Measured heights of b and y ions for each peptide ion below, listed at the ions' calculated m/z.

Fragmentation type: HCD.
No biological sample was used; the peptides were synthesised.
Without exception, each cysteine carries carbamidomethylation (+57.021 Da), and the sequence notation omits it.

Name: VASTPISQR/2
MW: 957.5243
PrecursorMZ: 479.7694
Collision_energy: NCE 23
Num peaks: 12
171.11 160 b2+
258.14 40 b3+
300.68 90 y5++
351.20 20 y6++
359.19 140 b4+
390.21 20 y3+
394.72 30 y7++
430.24 30 y8++
600.35 999 y5+
701.39 50 y6+
788.43 210 y7+
859.46 40 y8+

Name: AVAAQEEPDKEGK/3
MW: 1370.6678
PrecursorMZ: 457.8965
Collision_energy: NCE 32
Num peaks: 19
147.11 60 y1+
171.11 739 b2+
204.13 310 y2+
242.15 120 b3+
313.19 20 b4+
333.18 130 y3+
337.18 140 y6++
461.27 240 y4+
466.22 30 y8++
530.25 220 y9++
565.77 400 y10++
576.30 80 y5+
601.29 659 y11++
650.82 30 y12++
673.35 999 y6+
802.39 230 y7+
931.44 400 y8+
1059.50 50 y9+
1130.53 20 y10+

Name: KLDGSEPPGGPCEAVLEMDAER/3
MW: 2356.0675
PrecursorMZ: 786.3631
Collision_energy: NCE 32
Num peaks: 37
175.12 210 y1+
242.19 40 b2+
304.16 40 y2+
357.21 30 b3+
375.20 290 y3+
414.23 30 b4+
441.22 20 b9++
469.73 40 b10++
490.23 150 y4+
501.27 50 b5+
518.26 30 b11++
621.27 400 y5+
630.31 340 b6+
662.80 70 b13++
698.31 100 b14++
710.32 50 y12++
727.36 70 b7+
747.85 30 b15++
750.31 599 y6+
767.34 40 y14++
815.86 70 y15++
824.41 30 b8+
863.39 999 y7+
864.39 480 y16++
881.44 130 b9+
938.46 360 b10+
962.46 390 y8+
1033.50 310 y9+
1035.51 40 b11+
1162.54 150 y10+
1195.54 30 b12+
1322.57 90 y11+
1324.58 30 b13+
1395.62 80 b14+
1419.62 30 y12+
1494.69 40 b15+
1533.67 30 y14+

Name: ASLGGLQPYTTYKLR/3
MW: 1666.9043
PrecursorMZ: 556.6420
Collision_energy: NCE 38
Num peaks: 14
159.08 100 b2+
175.12 80 y1+
288.20 40 y2+
391.23 30 y6++
416.30 60 y3+
472.76 20 y7++
521.29 190 y8++
579.36 90 y4+
680.41 140 y5+
698.88 20 y12++
781.46 250 y6+
944.52 150 y7+
1041.57 999 y8+
1169.63 50 y9+

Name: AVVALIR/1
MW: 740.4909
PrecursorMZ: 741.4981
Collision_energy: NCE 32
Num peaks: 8
171.11 220 b2+
175.12 999 y1+
270.18 470 b3+
288.20 110 y2+
341.22 789 b4+
401.29 220 y3+
454.30 559 b5+
567.39 200 b6+

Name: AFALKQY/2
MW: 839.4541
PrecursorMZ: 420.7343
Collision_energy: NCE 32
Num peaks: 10
182.08 410 y1+
219.11 999 b2+
290.15 300 b3+
310.14 509 y2+
385.22 20 y6++
438.23 869 y3+
551.32 310 y4+
622.36 509 y5+
659.39 60 b6+
769.42 40 y6+

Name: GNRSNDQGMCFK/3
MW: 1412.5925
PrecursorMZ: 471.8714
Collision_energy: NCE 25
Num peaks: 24
147.11 70 y1+
172.07 20 b2+
227.61 20 y3++
265.13 20 b5++
293.13 30 y4++
294.18 130 y2+
321.64 20 y5++
322.64 310 b6++
328.17 60 b3+
385.67 20 y6++
386.67 70 b7++
415.18 20 b8++
415.20 50 b4+
443.18 20 y7++
454.21 370 y3+
529.25 230 b5+
585.25 210 y4+
621.77 50 y10++
642.27 999 y5+
644.27 320 b6+
770.33 80 y6+
772.33 30 b7+
829.35 30 b8+
885.36 20 y7+

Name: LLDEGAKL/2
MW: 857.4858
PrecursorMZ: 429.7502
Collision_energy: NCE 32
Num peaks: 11
132.10 40 y1+
227.18 220 b2+
260.20 589 y2+
331.23 100 y3+
342.20 70 b3+
364.20 30 b7++
388.26 290 y4+
517.30 330 y5+
632.33 999 y6+
727.40 50 b7+
745.41 430 y7+

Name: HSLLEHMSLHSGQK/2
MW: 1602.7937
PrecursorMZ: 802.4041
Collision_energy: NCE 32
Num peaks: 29
147.11 80 y1+
225.10 999 b2+
332.19 220 y3+
338.18 320 b3+
419.22 450 y4+
451.27 240 b4+
512.75 90 y9++
524.77 60 b9++
556.28 380 y5+
580.31 320 b5+
593.30 120 b10++
636.81 100 b11++
665.32 140 b12++
669.37 100 y6+
690.36 100 y12++
717.37 140 b6+
729.35 180 b13++
733.87 270 y13++
756.40 370 y7+
848.41 120 b7+
887.44 290 y8+
935.44 150 b8+
1024.50 440 y9+
1048.52 240 b9+
1153.54 370 y10+
1185.58 160 b10+
1266.63 410 y11+
1379.71 440 y12+
1466.74 180 y13+

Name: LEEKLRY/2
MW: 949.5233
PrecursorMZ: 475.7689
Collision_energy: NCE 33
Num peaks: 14
182.08 270 y1+
243.13 310 b2+
290.18 20 y4++
338.18 120 y2+
354.71 60 y5++
372.18 20 b3+
385.23 50 b6++
419.23 110 y6++
451.27 250 y3+
579.36 350 y4+
613.36 10 b5+
708.40 999 y5+
769.46 20 b6+
837.45 579 y6+